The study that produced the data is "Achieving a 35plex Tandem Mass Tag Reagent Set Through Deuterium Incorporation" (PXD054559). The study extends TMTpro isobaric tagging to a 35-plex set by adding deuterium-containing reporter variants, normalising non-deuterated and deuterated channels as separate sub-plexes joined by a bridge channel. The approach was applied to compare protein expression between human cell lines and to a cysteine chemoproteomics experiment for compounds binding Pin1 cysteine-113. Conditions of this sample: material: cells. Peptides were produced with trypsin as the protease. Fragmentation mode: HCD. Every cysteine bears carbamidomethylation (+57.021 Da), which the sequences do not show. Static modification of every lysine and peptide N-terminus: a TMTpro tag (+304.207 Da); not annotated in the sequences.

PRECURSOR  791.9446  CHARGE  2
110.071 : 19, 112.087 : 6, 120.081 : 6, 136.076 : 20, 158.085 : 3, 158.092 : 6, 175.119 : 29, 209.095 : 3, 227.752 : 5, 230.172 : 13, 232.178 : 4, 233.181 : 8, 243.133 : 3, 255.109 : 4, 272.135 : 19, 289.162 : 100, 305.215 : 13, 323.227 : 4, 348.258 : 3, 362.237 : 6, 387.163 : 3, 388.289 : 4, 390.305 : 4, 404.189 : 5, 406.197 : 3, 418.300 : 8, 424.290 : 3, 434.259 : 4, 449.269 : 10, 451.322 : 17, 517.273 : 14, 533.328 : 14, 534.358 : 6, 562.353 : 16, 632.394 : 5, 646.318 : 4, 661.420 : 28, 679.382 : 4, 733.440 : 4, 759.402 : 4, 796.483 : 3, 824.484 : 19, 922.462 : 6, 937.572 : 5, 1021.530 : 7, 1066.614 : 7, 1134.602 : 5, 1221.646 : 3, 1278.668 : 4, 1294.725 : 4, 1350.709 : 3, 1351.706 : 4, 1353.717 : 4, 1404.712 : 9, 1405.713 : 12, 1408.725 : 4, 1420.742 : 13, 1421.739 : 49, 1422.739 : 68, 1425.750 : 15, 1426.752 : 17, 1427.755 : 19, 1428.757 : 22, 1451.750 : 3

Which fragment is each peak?
175.119 (y1+), 289.162 (y2+), 404.189 (y3+), 517.273 (y4+), 646.318 (y5+), 759.402 (y6+), 922.462 (y7+), 1021.530 (y8+), 1221.646 (y10+), 362.237 (b1+), 449.269 (b2+), 562.353 (b3+), 661.420 (b4+), 824.484 (b5+), 937.572 (b6+), 1066.614 (b7+), 1294.725 (b9+), 158.092 (y1-NH3+), 272.135 (y2-NH3+), 387.163 (y3-NH3+), 534.358 (a3+), 243.133 (internal LE), 406.197 (internal YLE), 112.087 (imm. R-NH3), 136.076 (imm. Y), 305.215 (intact tag)

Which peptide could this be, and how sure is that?
GSIVYLEIDNR
Probability correct: 99%